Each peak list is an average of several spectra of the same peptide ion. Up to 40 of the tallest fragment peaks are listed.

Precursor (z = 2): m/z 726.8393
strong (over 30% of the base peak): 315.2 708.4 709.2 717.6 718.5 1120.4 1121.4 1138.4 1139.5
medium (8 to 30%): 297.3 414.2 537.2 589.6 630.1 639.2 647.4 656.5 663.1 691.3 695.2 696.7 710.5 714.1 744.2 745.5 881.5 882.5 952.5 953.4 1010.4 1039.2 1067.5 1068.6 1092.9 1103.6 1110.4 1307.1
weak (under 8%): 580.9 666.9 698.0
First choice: AANEGEHNESVPAK [very high, 99%]
Mods: none
Matched intensity: 71%
Bond coverage: 8 of 13
Residues whose order the peaks leave open: A1-E4, P12-K14
Fragment ions: 297.3 y3-H2O, 315.2 y3, 414.2 y4, 630.1 y6, 691.3 b7-H2O or y13^2+, 709.2 b7, 717.6 prec-H2O^2+, 744.2 y7, 881.5 y8, 882.5 y8 iso1, 952.5 b9, 953.4 b9 iso1, 1010.4 y9, 1039.2 b10, 1067.5 y10, 1068.6 y10 iso1, 1120.4 b11-H2O, 1121.4 b11-NH3, 1138.4 b11, 1139.5 b11 iso1

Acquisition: The sample was prepared from Schizosaccharomyces pombe. Which fragmentation method? CID. MS2 resolution: low (0.5 m/z tolerance).